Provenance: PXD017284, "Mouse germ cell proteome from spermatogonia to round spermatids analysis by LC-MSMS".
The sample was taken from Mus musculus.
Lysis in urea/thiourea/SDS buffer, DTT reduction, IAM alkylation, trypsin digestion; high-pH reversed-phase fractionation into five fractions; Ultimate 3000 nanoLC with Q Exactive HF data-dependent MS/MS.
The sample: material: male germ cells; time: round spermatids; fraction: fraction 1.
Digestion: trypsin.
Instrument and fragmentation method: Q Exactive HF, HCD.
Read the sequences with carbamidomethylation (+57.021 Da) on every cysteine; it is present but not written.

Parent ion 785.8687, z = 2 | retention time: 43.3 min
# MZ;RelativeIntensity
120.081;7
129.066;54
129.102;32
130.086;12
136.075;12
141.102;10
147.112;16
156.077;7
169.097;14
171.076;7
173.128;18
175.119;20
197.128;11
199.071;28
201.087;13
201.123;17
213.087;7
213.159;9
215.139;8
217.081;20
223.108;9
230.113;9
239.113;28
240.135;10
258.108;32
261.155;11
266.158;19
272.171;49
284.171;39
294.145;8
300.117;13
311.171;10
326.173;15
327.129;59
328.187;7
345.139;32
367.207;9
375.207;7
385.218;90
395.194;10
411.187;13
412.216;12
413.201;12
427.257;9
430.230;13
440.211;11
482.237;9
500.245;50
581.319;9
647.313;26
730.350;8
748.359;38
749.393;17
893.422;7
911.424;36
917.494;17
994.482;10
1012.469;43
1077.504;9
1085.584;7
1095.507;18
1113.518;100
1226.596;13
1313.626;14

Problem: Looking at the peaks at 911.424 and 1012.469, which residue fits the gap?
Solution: A residue mass of 101.048, that of threonine (T), matches the observed gap of 101.045.

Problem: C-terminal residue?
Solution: It is lysine (K).

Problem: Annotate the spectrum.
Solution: 120.08 immonium F | 129.07 b2 | 129.10 y1-H2O | 130.09 y1-NH3 | 136.08 immonium Y | 147.11 y1 | 173.13 SI-CO internal | 197.13 IT-H2O internal | 199.07 ES-H2O internal | 201.09 AE internal | 201.12 SI internal | 215.14 IT internal | 217.08 ES internal | 230.11 a3 | 239.11 TH internal | 258.11 b3 | 284.17 y2 | 327.13 b4-H2O | 345.14 b4 | 367.21 y3-H2O | 385.22 y3 | 440.21 b5-H2O | 482.24 y4-H2O | 500.25 y4 | 647.31 y5 | 730.35 y6-H2O | 748.36 y6 | 911.42 y7 | 1012.47 y8 | 1095.51 y9-H2O | 1113.52 y9 | 1226.60 y10 | 1313.63 y11

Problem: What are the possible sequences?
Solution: GAESITTYTFN[Deamidated]THK
Estimated probability: 0.99
Alternative assignments: none

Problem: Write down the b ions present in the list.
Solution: b2, b3 and b4.